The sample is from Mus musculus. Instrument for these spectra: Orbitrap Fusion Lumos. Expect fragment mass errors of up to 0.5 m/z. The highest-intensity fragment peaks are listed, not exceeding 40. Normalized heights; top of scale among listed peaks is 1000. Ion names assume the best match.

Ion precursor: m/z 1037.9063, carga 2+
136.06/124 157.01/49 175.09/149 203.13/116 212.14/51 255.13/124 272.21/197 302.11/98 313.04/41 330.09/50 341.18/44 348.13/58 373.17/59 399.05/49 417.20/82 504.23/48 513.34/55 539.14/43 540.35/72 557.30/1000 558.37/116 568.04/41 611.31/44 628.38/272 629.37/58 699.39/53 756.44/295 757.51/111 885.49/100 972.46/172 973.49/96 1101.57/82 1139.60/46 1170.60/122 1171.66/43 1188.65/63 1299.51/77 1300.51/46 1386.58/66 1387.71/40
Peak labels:
m/z 175.09: a(2) or y(1)
m/z 203.13: b(2)
m/z 255.13: y(2)-NH3
m/z 272.21: y(2)
m/z 302.11: b(3)
m/z 373.17: y(3)
m/z 399.05: b(4)-H2O
m/z 417.20: b(4)
m/z 504.23: b(5)
m/z 540.35: y(5)-NH3
m/z 557.30: y(5)
m/z 558.37: y(5) isotope
m/z 611.31: y(6)-NH3
m/z 628.38: y(6)
m/z 629.37: y(6) isotope
m/z 699.39: y(7)
m/z 756.44: y(8)
m/z 757.51: y(8) isotope
m/z 885.49: y(9)
m/z 972.46: y(10)
m/z 973.49: y(10) isotope
m/z 1101.57: y(11)
m/z 1170.60: y(12)-H2O
m/z 1188.65: y(12)
m/z 1299.51: y(13)-H2O
m/z 1386.58: y(14)-H3PO4
m/z 1387.71: y(14)-H3PO4 isotope
Interpretation: SDVDSSS(ph)ESESEGAAPSTPR
Chance of being right: 40%
Other possibilities: SDVDSSSES(ph)ESEGAAPSTPR - 40%; SDVDSS(ph)SESESEGAAPSTPR - 15%
Localization is not certain.
Protein's organism: Mus musculus
Precursor neutral mass: 2073.798 Da